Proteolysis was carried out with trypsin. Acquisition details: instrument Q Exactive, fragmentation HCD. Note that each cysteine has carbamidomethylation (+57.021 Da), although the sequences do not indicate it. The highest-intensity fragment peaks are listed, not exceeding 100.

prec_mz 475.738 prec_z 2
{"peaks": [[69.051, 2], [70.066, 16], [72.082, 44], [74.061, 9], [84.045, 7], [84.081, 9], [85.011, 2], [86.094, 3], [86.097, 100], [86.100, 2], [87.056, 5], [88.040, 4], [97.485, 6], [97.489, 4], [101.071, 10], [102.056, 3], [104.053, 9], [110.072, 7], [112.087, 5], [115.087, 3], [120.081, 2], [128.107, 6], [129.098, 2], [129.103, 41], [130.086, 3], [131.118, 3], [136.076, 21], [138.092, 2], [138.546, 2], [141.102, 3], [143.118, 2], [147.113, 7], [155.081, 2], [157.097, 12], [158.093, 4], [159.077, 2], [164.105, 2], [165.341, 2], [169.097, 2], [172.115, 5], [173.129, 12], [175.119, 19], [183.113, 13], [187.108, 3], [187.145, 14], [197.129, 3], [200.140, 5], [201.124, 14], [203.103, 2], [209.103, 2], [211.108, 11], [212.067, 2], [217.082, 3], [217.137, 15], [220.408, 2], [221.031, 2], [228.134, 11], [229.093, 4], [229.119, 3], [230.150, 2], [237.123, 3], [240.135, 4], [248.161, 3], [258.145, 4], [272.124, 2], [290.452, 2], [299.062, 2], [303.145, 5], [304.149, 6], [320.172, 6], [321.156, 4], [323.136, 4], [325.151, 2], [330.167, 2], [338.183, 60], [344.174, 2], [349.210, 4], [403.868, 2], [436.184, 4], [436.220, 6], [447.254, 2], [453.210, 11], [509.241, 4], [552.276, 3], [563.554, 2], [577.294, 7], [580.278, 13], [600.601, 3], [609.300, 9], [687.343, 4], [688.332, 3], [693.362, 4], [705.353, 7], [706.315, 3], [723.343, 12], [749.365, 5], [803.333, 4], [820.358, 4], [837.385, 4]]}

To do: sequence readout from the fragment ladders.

For precursor m/z 475.738 and charge 2+: neutral mass 949.461 Da.

The y series is read from the C-terminus and starts from water plus a proton (19.018):
y1 175.119: +156.101 = R
y2 338.183: +163.064 = Y
y3 453.210: +115.027 = D
y4 552.276: +99.066 = V
y5 609.300: +57.024 = G
y6 723.343: +114.043 = N
y7 837.385: +114.042 = N
Step from the last y ion to MH+: 113.08 = L/I

The assignment is LNNGVDYR, and calculation gives its mass as 949.462 Da. The mass differences alone cannot distinguish L from I.

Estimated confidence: firm, 99%
Peaks accounted for: 175.119 [y1]; 338.183 [y2]; 453.210 [y3]; 552.276 [y4]; 609.300 [y5]; 723.343 [y6]; 837.385 [y7]; 228.134 [b2]; 158.093 [y1-17]; 320.172 [y2-18]; 321.156 [y2-17]; 436.184 [y3-17]; 706.315 [y6-17]; 820.358 [y7-17]; 211.108 [b2-17]; 325.151 [b3-17]; 200.140 [a2]; 129.103 [int GV-28]; 157.097 [int GV]; 229.093 [int NN]; 272.124 [int GVD]; 72.082 [imm V]; 86.097 [imm L/I]; 87.056 [imm N]; 88.040 [imm D]; 112.087 [imm R-17]; 136.076 [imm Y]